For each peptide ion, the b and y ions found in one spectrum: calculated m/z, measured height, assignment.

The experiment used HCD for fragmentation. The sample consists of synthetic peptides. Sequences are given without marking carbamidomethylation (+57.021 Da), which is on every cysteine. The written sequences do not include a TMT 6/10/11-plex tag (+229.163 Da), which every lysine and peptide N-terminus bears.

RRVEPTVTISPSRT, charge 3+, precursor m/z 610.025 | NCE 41
120.066 5 y1+
271.690 21 b2++
276.167 4 y2+
321.224 14 b3++
381.211 7 y7++
385.745 100 b4++
434.272 5 b5++
460.251 25 y4+
484.796 18 b6++
534.330 12 b7++
542.372 2 b2+
547.283 45 y5+
584.854 34 b8++
641.396 20 b9++
660.367 41 y6+
684.912 20 b10++
721.902 4 y13++
761.415 43 y7+
770.483 4 b4+
776.954 12 b12++
860.484 18 y8+
961.531 5 y9+
1058.584 34 y10+
1187.627 2 y11+

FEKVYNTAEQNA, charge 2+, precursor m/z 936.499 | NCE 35
204.098 11 y2+
332.156 4 y3+
377.239 12 b1+
506.281 18 b2+
620.361 76 b6++
670.884 71 b7++
706.403 61 b8++
770.924 100 b9++
834.953 41 b10++
863.539 27 b3+
891.975 19 b11++
962.608 15 b4+
1125.671 8 b5+
1239.714 15 b6+
1340.761 9 b7+
1411.799 8 b8+
1540.841 7 b9+

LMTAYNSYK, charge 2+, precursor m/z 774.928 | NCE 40
343.254 100 b1+
376.276 64 y1+
474.295 50 b2+
539.339 19 y2+
575.342 51 b3+
626.371 24 y3+
646.380 39 b4+
740.414 18 y4+
809.443 17 b5+
903.477 13 y5+
923.486 12 b6+
974.514 9 y6+
1010.518 5 b7+
1075.562 7 y7+
1206.603 3 y8+

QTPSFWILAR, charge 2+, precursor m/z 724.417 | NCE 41
175.119 100 y1+
246.156 16 y2+
358.229 97 b1+
359.240 26 y3+
459.276 52 b2+
472.324 11 y4+
643.361 32 b4+
658.404 11 y5+
790.430 86 b5+
805.472 8 y6+
892.504 8 y7+
976.509 42 b6+
989.557 49 y8+
1089.593 12 b7+
1090.604 25 y9+
1202.677 6 b8+

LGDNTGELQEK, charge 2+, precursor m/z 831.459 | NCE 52
343.254 66 b1+
376.276 44 y1+
400.276 32 b2+
505.318 13 y2+
515.303 100 b3+
629.346 24 b4+
633.377 5 y3+
730.393 8 b5+
746.461 2 y4+
787.415 14 b6+
916.457 10 b7+
1029.541 1 b8+